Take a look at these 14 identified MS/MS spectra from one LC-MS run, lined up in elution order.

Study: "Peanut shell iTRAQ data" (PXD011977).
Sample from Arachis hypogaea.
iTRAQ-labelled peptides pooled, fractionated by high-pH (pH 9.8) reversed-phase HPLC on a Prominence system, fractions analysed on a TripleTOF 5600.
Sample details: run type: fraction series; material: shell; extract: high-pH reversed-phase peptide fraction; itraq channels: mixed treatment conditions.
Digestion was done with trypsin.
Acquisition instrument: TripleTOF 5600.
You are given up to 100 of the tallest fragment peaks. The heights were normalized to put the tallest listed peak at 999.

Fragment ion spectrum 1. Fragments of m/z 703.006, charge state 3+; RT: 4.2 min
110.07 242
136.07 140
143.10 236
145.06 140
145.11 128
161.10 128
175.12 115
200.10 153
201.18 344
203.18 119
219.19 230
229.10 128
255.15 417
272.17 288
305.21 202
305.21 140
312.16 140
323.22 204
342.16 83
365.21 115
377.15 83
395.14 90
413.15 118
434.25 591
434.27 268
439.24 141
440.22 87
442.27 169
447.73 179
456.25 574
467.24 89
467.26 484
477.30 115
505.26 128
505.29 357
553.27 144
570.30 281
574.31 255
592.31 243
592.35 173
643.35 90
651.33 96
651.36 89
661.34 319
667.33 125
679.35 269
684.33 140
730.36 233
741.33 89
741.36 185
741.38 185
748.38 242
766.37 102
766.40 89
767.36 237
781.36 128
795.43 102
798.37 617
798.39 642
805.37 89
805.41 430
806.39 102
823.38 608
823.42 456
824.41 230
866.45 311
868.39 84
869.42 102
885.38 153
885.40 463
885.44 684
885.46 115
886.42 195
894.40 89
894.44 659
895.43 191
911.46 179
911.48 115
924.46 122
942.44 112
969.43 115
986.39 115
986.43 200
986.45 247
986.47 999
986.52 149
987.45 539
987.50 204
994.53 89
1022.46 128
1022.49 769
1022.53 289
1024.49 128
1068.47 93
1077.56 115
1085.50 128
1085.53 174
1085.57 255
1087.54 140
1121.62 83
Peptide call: [+304.2054]-EASSSGAQVTSGGNNPSPR
Conf.: 99%
Next best: none
PTMs: an iTRAQ 8-plex tag on the N-terminus | Theoretical neutral mass: 2106.0244 Da | Matched intensity: 40% | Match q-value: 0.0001
Fragment ions: 175.12 [y1], 272.17 [y2], 456.25 [y4], 570.30 [y5], 684.33 [y6], 741.36 [y7], 798.39 [y8], 885.40 [y9], 986.47 [y10], 1085.53 [y11], 505.29 [b2], 679.35 [b4], 766.40 [b5], 823.42 [b6], 894.44 [b7], 1022.49 [b8], 255.15 [y2-NH3], 553.27 [y5-NH3], 781.36 [y8-NH3], 868.39 [y9-NH3], 969.43 [y10-NH3], 574.31 [b3-H2O], 661.34 [b4-H2O], 748.38 [b5-H2O], 805.41 [b6-H2O], 477.30 [a2], 651.36 [a4], 866.45 [a7]

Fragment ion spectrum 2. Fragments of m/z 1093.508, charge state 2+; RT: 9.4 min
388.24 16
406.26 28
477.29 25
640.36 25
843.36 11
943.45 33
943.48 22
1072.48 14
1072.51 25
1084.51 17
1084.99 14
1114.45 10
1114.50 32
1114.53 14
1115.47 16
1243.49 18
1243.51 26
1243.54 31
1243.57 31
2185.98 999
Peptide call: [+304.2054]-TAYSTDEPSSGGYGGGYGR
Conf.: 90%
Next best: none
PTMs: an iTRAQ 8-plex tag on the N-terminus | Theoretical neutral mass: 2184.9867 Da | Matched intensity: 87% | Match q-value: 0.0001
Fragment ions: 843.36 [y9], 1114.50 [y12], 1243.54 [y13], 406.26 [b1], 477.29 [b2], 640.36 [b3], 943.48 [b6], 1072.51 [b7], 1084.51 [p-H2O(2+)], 1084.99 [p-NH3(2+)], 2185.98 [p]

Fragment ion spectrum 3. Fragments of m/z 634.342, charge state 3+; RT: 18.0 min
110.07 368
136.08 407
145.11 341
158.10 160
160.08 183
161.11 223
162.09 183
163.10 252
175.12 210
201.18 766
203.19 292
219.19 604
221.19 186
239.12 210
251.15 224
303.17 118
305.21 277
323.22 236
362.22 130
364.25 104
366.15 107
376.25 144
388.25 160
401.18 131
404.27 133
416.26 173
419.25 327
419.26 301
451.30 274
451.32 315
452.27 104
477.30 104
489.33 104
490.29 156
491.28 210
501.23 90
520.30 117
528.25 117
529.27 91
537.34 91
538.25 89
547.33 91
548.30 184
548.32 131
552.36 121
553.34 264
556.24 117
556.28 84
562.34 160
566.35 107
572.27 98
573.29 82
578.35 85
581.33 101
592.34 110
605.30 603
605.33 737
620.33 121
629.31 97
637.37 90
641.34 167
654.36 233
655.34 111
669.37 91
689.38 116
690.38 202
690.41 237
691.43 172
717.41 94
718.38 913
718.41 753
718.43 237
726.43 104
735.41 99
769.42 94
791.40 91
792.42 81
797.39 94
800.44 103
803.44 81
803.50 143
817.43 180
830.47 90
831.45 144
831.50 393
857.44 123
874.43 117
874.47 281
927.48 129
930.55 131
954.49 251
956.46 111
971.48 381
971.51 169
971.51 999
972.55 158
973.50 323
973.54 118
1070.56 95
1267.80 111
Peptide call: [+304.2054]-NEGLIVPGYTHLQR
Conf.: 99%
Next best: none
PTMs: an iTRAQ 8-plex tag on the N-terminus | Theoretical neutral mass: 1900.0473 Da | Matched intensity: 27% | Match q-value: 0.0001
Fragment ions: 175.12 [y1], 416.26 [y3], 654.36 [y5], 817.43 [y6], 971.51 [y8], 1070.56 [y9], 592.34 [y10(2+)], 419.26 [b1], 548.30 [b2], 605.33 [b3], 718.41 [b4], 831.50 [b5], 930.55 [b6], 857.44 [y7-NH3], 954.49 [y8-NH3], 520.30 [a2], 690.41 [a4], 803.50 [a5], 110.07 [immonium H], 136.08 [immonium Y], 305.21 [whole tag]

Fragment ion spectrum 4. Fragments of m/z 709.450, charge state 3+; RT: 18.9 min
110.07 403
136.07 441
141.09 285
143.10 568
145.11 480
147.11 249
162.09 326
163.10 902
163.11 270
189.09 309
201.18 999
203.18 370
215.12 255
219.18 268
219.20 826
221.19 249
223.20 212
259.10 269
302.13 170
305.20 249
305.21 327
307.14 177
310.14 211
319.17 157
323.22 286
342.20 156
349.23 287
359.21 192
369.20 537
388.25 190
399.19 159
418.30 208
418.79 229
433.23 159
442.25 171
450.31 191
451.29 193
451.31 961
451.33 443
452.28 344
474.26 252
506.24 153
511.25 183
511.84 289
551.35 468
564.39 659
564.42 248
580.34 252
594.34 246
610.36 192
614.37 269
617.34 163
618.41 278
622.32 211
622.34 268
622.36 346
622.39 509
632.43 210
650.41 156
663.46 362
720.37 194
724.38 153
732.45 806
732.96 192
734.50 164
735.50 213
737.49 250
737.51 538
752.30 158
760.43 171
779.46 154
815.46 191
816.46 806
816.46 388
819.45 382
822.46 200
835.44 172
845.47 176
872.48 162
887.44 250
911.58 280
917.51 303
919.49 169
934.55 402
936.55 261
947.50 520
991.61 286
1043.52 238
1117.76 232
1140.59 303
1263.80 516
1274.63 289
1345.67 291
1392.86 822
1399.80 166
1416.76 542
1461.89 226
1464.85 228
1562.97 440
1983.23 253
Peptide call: [+304.2054]-K[+304.2054]VVSLQEAVIK[+304.2054]
Conf.: 99%
Next best: none
PTMs: an iTRAQ 8-plex tag on the N-terminus, an iTRAQ 8-plex tag on K1 and an iTRAQ 8-plex tag on K11 | Theoretical neutral mass: 2125.3603 Da | Matched intensity: 21% | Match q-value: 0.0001 | Taxon: Arachis hypogaea
Fragment ions: 451.31 [y1], 564.39 [y2], 663.46 [y3], 734.50 [y4], 991.61 [y6], 737.51 [b1], 418.79 [b2(2+)], 511.84 [b4(2+)], 1263.80 [b6], 632.43 [b6(2+)], 1392.86 [b7], 732.45 [b8(2+)], 1562.97 [b9], 1117.76 [b5-H2O], 305.21 [whole tag]

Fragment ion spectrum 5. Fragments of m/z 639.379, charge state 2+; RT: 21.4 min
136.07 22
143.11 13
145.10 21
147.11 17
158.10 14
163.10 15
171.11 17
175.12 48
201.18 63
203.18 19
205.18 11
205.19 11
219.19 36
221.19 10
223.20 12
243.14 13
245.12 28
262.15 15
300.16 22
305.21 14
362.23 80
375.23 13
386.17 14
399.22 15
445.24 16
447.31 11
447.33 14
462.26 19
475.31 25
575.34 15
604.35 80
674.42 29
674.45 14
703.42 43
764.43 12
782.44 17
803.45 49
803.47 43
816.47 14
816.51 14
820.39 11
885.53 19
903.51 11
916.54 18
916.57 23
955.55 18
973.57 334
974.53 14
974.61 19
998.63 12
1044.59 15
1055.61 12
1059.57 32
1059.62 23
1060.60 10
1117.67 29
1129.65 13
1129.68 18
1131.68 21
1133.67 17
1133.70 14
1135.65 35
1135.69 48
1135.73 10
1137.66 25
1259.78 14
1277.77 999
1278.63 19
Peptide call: [+304.2054]-GIEVISLSR
Conf.: 99%
Next best: none
PTMs: an iTRAQ 8-plex tag on the N-terminus | Theoretical neutral mass: 1276.7658 Da | Matched intensity: 55% | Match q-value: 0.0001 | Taxon: Arachis hypogaea
Fragment ions: 175.12 [y1], 262.15 [y2], 375.23 [y3], 462.26 [y4], 575.34 [y5], 674.42 [y6], 803.47 [y7], 916.54 [y8], 362.23 [b1], 475.31 [b2], 604.35 [b3], 703.42 [b4], 816.51 [b5], 245.12 [y2-NH3], 445.24 [y4-NH3], 885.53 [b6-H2O], 998.63 [b7-H2O], 447.33 [a2], 1277.77 [p]

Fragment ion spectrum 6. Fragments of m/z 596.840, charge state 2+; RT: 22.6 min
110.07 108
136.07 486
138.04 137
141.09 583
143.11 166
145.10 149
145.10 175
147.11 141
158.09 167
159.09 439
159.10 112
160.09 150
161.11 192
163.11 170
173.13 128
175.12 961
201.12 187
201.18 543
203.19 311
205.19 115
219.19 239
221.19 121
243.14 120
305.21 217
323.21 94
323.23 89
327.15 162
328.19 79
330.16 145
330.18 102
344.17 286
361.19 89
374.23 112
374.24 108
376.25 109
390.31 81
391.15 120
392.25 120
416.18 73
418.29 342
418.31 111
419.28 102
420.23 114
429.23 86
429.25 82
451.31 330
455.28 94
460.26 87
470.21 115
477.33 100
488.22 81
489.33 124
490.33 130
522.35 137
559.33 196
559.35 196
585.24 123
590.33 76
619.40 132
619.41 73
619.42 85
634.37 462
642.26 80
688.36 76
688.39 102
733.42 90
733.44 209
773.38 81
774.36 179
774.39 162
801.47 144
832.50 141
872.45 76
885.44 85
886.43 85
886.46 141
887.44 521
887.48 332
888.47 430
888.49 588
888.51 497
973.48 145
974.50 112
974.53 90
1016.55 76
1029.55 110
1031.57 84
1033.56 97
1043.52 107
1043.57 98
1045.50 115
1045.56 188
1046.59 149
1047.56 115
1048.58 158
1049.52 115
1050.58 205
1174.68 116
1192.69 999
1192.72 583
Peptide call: [+304.2054]-SLEVVWR
Conf.: 98%
Next best: none
PTMs: an iTRAQ 8-plex tag on the N-terminus | Theoretical neutral mass: 1191.6919 Da | Matched intensity: 25% | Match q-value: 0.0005
Fragment ions: 175.12 [y1], 361.19 [y2], 460.26 [y3], 559.33 [y4], 688.36 [y5], 801.47 [y6], 392.25 [b1], 634.37 [b3], 733.44 [b4], 832.50 [b5], 158.09 [y1-NH3], 344.17 [y2-NH3], 477.33 [a2], 1192.69 [p], 159.09 [immonium W], 305.21 [whole tag]

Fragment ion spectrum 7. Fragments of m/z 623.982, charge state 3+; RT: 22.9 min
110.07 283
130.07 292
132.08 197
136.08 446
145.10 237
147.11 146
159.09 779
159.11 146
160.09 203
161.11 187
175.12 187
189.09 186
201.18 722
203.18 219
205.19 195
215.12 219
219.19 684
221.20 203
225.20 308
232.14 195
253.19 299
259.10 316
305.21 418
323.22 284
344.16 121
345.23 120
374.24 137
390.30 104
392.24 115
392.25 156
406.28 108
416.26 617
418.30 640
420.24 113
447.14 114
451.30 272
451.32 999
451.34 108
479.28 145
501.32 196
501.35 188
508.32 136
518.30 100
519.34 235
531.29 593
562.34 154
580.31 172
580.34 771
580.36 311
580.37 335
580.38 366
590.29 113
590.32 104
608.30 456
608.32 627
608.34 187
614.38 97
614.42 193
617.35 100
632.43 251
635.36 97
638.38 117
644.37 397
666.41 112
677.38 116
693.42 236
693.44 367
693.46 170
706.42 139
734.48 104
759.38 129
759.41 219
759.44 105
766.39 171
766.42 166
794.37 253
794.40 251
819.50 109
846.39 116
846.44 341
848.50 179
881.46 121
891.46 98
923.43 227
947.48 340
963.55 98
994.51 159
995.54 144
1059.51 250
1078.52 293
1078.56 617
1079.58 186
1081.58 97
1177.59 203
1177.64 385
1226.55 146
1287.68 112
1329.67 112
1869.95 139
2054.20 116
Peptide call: [+304.2054]-SSEWETSDIDAIGR
Conf.: 99%
Next best: none
PTMs: an iTRAQ 8-plex tag on the N-terminus | Theoretical neutral mass: 1868.9059 Da | Matched intensity: 23% | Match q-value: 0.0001 | Taxon: Arachis hypogaea
Fragment ions: 175.12 [y1], 232.14 [y2], 345.23 [y3], 416.26 [y4], 531.29 [y5], 644.37 [y6], 759.41 [y7], 846.44 [y8], 947.48 [y9], 392.25 [b1], 479.28 [b2], 608.32 [b3], 794.40 [b4], 923.43 [b5], 1226.55 [b8], 1059.51 [y10-NH3], 590.32 [b3-H2O], 159.09 [immonium W]

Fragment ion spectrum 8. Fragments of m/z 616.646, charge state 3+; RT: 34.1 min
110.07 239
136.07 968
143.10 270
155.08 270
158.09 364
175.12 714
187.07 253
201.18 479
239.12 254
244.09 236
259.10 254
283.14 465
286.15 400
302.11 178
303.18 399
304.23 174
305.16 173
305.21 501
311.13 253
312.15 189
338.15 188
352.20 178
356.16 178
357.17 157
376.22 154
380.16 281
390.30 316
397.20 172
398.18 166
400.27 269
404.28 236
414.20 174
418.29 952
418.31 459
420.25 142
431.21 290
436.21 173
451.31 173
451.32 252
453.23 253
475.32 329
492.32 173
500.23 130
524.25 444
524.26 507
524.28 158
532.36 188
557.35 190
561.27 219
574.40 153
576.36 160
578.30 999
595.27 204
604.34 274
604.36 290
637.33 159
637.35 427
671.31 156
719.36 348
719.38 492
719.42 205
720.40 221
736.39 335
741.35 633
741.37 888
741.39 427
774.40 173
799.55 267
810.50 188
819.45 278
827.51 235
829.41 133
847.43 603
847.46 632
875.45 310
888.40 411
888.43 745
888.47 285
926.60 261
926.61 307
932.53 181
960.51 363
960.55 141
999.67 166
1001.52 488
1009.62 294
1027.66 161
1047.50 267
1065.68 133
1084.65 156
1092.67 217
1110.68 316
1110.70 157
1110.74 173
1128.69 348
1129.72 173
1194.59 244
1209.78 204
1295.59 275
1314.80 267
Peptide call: [+304.2054]-IGEDQLFYFQQR
Conf.: 99%
Next best: none
PTMs: an iTRAQ 8-plex tag on the N-terminus | Theoretical neutral mass: 1846.9521 Da | Matched intensity: 35% | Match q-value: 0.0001
Fragment ions: 175.12 [y1], 303.18 [y2], 578.30 [y4], 741.37 [y5], 888.43 [y6], 1001.52 [y7], 418.29 [b1], 475.32 [b2], 604.36 [b3], 719.38 [b4], 847.43 [b5], 960.55 [b6], 158.09 [y1-NH3], 286.15 [y2-NH3], 561.27 [y4-NH3], 436.21 [y6-NH3(2+)], 390.30 [a1], 576.36 [a3], 819.45 [a5], 932.53 [a6], 136.07 [immonium Y], 305.21 [whole tag]

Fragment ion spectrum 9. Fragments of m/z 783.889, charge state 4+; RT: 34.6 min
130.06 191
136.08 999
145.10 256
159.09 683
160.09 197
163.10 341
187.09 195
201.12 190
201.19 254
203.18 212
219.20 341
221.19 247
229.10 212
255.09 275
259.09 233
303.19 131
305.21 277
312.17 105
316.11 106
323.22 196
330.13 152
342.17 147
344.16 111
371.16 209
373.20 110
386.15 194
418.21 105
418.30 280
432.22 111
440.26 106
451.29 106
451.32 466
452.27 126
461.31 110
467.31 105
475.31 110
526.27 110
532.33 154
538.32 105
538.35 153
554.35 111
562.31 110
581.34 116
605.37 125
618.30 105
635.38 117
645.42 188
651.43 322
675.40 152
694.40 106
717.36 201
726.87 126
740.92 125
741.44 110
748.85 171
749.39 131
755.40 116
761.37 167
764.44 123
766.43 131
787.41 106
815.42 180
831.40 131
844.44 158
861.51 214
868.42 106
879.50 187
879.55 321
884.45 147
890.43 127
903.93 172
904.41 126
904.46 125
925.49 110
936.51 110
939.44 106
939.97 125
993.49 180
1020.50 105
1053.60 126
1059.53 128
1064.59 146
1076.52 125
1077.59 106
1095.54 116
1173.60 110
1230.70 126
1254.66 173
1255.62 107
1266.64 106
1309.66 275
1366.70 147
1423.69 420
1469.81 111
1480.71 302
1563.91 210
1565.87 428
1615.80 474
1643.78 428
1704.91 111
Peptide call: [+304.2054]-RAETVFEGDGGGYYAWSSPM[+15.9949]LSK[+304.2054]
Conf.: 95%
Next best: none
PTMs: an iTRAQ 8-plex tag on the N-terminus, oxidation on M20 and an iTRAQ 8-plex tag on K23 | Theoretical neutral mass: 3131.5484 Da | Matched intensity: 30% | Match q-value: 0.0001 | Taxon: Arachis hypogaea
Fragment ions: 451.32 [y1], 538.35 [y2], 651.43 [y3], 461.31 [b1], 861.51 [b5], 1309.66 [b9], 1366.70 [b10], 1423.69 [b11], 1480.71 [b12], 1643.78 [b13], 903.93 [b14(2+)], 939.44 [b15(2+)], 1615.80 [a13], 136.08 [immonium Y], 159.09 [immonium W], 305.21 [whole tag]

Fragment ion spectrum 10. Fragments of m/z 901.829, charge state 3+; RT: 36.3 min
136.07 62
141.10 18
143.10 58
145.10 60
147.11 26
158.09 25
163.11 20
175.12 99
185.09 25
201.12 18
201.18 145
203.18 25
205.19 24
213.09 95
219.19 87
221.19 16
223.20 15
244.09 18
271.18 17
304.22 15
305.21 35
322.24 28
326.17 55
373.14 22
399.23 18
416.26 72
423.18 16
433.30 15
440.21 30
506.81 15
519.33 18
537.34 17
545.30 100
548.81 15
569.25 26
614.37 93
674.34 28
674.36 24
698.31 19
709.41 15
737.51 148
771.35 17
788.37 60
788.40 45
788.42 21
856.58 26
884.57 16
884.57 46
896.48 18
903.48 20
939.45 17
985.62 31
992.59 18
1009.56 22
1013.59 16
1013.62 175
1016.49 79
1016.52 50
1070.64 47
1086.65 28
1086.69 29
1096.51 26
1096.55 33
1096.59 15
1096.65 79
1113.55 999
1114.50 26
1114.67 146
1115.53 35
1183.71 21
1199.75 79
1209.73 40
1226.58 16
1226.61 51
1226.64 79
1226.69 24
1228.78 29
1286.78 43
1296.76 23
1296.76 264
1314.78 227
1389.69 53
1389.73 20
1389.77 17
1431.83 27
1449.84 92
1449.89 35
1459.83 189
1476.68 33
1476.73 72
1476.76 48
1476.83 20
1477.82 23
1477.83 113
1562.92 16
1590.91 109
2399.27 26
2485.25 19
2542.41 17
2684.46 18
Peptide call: [+304.2054]-K[+304.2054]FETLSYLPDLNEEQLR
Conf.: 99%
Next best: none
PTMs: an iTRAQ 8-plex tag on the N-terminus and an iTRAQ 8-plex tag on K1 | Theoretical neutral mass: 2702.4741 Da | Matched intensity: 65% | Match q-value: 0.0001 | Taxon: Arachis hypogaea
Fragment ions: 175.12 [y1], 416.26 [y3], 545.30 [y4], 674.34 [y5], 788.40 [y6], 1016.49 [y8], 1113.55 [y9], 1226.64 [y10], 1389.69 [y11], 1476.73 [y12], 737.51 [b1], 884.57 [b2], 1013.62 [b3], 1114.67 [b4], 614.37 [b5(2+)], 1314.78 [b6], 1477.83 [b7], 1590.91 [b8], 158.09 [y1-NH3], 271.18 [y2-NH3], 399.23 [y3-NH3], 771.35 [y6-NH3], 1096.51 [y9-NH3], 1096.65 [b4-H2O], 1209.73 [b5-H2O], 1296.76 [b6-H2O], 1459.83 [b7-H2O], 2399.27 [b15-NH3], 856.58 [a2], 985.62 [a3], 185.09 [int PD-CO], 213.09 [int PD], 244.09 [int NE], 440.21 [int PDLN], 136.07 [immonium Y], 305.21 [whole tag]

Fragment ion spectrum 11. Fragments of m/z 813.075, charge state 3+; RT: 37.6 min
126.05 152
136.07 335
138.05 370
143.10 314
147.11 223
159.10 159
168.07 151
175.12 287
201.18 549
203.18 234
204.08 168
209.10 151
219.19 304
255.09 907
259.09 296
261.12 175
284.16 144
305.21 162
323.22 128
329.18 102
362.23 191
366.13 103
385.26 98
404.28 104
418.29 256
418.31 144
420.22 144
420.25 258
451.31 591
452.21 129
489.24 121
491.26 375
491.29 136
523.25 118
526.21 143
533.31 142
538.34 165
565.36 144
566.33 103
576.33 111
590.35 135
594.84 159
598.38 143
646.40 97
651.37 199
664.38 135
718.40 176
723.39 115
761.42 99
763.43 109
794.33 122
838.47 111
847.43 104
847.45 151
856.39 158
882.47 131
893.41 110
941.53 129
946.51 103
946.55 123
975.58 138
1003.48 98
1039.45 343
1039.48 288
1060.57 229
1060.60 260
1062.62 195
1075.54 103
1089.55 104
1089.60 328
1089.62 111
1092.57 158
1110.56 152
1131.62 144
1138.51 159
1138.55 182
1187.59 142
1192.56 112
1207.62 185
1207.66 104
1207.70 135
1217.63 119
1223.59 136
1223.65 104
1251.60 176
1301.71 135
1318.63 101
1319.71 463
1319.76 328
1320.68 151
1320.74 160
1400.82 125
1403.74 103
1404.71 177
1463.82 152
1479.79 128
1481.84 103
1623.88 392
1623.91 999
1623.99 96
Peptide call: [+304.2054]-DAVQEVELGGLEDDDYLPR
Conf.: 90%
Next best: none
PTMs: an iTRAQ 8-plex tag on the N-terminus | Theoretical neutral mass: 2436.1963 Da | Matched intensity: 11% | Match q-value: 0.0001 | Taxon: Arachis hypogaea
Fragment ions: 175.12 [y1], 385.26 [y3], 893.41 [y7], 1192.56 [y10], 420.25 [b1], 491.29 [b2], 590.35 [b3], 718.40 [b4], 847.45 [b5], 946.51 [b6], 1075.54 [b7], 136.07 [immonium Y], 305.21 [whole tag]

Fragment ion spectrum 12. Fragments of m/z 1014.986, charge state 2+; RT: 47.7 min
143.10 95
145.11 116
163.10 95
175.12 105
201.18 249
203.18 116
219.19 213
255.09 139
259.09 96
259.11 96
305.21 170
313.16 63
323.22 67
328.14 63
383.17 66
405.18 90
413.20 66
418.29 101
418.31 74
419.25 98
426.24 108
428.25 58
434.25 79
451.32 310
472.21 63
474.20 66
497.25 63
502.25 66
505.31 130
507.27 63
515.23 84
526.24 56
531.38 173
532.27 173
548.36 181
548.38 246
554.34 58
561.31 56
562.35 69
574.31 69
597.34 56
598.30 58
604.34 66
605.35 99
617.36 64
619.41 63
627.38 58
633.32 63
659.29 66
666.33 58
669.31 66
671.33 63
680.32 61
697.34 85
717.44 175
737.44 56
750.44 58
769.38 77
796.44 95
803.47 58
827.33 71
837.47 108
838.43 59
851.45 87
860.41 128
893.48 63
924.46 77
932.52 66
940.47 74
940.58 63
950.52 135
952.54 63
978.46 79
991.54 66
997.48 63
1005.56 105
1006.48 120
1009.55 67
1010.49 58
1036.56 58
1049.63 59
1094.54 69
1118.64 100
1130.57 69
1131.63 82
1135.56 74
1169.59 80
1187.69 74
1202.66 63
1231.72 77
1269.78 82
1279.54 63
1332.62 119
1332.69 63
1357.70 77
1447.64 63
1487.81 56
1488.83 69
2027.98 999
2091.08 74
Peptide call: [+304.2054]-NYDYFEFLTPEMR
Conf.: 90%
Next best: none
PTMs: an iTRAQ 8-plex tag on the N-terminus | Theoretical neutral mass: 2027.9606 Da | Matched intensity: 9% | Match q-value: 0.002
Fragment ions: 175.12 [y1], 1332.62 [y10], 1447.64 [y11], 419.25 [b1], 697.34 [b3], 860.41 [b4], 515.23 [y4-NH3], 680.32 [b3-NH3], 1006.48 [p-NH3(2+)]

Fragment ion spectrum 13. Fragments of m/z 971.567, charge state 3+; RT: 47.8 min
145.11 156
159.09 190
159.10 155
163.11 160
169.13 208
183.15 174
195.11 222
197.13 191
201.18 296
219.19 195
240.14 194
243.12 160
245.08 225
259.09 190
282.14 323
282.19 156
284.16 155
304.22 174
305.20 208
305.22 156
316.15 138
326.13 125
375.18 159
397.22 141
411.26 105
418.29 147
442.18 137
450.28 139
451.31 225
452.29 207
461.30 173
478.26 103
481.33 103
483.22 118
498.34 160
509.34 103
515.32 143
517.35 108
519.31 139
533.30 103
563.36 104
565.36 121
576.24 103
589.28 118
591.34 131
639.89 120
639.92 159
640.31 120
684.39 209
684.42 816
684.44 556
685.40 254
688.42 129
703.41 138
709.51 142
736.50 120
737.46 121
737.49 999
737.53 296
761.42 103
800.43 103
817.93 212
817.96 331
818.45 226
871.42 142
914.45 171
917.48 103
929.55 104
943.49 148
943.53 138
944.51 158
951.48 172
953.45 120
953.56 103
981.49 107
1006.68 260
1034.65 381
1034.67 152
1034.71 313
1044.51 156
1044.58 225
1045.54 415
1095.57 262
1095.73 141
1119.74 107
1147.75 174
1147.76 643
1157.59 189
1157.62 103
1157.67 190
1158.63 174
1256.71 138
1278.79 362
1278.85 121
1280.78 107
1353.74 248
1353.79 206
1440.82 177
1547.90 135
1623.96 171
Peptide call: [+304.2054]-K[+304.2054]PSLLMPPSPVITSGDWPLLR
Conf.: 99%
Next best: none
PTMs: an iTRAQ 8-plex tag on the N-terminus and an iTRAQ 8-plex tag on K1 | Theoretical neutral mass: 2911.6819 Da | Matched intensity: 27% | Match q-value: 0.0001
Fragment ions: 498.34 [y4], 684.42 [y5], 943.49 [y8], 1157.62 [y10], 1256.71 [y11], 1353.74 [y12], 817.96 [y15(2+)], 737.53 [b1], 461.30 [b3(2+)], 1034.67 [b4], 1147.76 [b5], 1278.79 [b6], 639.92 [b6(2+)], 688.42 [b7(2+)], 452.29 [b3-H2O(2+)], 509.34 [b4-NH3(2+)], 709.51 [a1], 1006.68 [a4], 282.14 [int PPS], 411.26 [int PSLL], 478.26 [int PPSPV], 159.09 [immonium W]

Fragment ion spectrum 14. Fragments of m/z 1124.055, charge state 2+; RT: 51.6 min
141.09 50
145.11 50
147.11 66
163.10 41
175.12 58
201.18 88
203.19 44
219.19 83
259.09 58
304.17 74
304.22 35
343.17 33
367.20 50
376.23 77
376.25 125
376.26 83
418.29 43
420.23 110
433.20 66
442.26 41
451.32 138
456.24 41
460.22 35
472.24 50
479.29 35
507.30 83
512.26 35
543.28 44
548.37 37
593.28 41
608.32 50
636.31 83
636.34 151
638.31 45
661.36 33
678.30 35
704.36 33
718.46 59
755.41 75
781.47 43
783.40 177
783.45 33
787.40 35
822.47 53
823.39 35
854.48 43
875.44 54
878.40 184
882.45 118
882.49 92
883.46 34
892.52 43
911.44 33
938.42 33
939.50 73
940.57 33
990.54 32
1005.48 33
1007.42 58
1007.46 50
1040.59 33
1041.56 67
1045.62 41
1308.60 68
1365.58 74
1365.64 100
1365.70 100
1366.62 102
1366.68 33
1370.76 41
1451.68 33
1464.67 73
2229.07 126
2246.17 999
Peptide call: [+304.2054]-AMEFVGTTVESLNMEER
Conf.: 99%
Next best: none
PTMs: an iTRAQ 8-plex tag on the N-terminus | Theoretical neutral mass: 2246.0866 Da | Matched intensity: 23% | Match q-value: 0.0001 | Taxon: Arachis hypogaea
Fragment ions: 175.12 [y1], 433.20 [y3], 678.30 [y5], 878.40 [y7], 1007.46 [y8], 1308.60 [y11], 1365.64 [y12], 1464.67 [y13], 376.25 [b1], 636.34 [b3], 783.40 [b4], 939.50 [b6], 479.29 [a2], 755.41 [a4]